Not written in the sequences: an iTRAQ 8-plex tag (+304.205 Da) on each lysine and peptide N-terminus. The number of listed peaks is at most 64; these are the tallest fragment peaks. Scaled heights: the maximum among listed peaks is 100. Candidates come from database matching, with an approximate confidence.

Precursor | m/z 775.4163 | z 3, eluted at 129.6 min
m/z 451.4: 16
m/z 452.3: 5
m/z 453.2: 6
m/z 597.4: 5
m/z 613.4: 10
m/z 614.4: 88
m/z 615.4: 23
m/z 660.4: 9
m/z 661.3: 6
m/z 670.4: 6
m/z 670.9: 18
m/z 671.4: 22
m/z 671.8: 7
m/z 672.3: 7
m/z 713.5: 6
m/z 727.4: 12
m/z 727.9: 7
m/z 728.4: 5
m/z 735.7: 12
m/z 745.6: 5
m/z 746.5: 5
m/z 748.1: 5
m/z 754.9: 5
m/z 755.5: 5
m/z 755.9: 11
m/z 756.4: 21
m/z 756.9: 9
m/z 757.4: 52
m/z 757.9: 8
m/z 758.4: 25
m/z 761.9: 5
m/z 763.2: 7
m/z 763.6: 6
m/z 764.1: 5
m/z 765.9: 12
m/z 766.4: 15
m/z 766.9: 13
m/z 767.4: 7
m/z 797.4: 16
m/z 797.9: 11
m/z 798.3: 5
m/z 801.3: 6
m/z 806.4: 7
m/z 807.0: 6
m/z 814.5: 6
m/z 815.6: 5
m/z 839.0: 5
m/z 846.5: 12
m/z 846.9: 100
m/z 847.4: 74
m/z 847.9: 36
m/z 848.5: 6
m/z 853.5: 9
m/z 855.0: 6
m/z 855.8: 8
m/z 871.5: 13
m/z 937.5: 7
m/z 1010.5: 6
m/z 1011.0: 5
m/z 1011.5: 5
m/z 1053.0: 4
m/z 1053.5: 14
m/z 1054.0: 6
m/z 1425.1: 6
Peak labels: {"y1": 451.4, "y2": 614.4, "y3": 713.5, "y4": 814.5, "y5": 871.5, "b10^2+": 670.9, "b11^2+": 727.4, "b12^2+": 755.9, "b14^2+": 855.8, "b6-18": 846.5, "b14-18^2+": 846.9, "y4-17 or b13-18^2+": 797.4, "y12^2+ or y5-18": 853.5, "y1 13C": 452.3, "y2 13C": 615.4}
Assignment: EAGGNMSIQ[Deamidated]FLGTVYK (confidence 45%); or EAGGN[Deamidated]MSIQFLGTVYK (confidence 30%)
Localization is not certain.
Measured neutral mass: 2323.227 Da

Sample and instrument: Species: Homo sapiens. Affinity capture interactome study identifying human brain proteins that bind somatostatin. Biotinylated SST28, SST14 and a truncated control peptide (SST14Δ7–10) were used as baits on streptavidin beads with frontal lobe extracts from three non-dementia brains; eluates were iTRAQ 8-plex labelled and pooled for relative quantitation. Streptavidin bead capture with biotinylated SST baits, acidic elution, TCEP reduction, 4-vinylpyridine alkylation, trypsin digestion, iTRAQ 8-plex labelling, pooled; C18 or high pH fractionation; nanoLC C18 on Orbitrap Fusion, SPS-MS3 (CID MS2, HCD MS3). Conditions of this sample: material: brain frontal lobe extract; clinical group: non-dementia postmortem; extract: streptavidin affinity capture eluate with biotinylated somatostatin peptide baits; mixed baits: SST28, SST14, SST14Δ7–10 control. Protein cleavage by trypsin. Spectra were acquired by CID fragmentation; the instrument was Orbitrap Fusion ETD. Fragment m/z values are accurate only to about 0.5.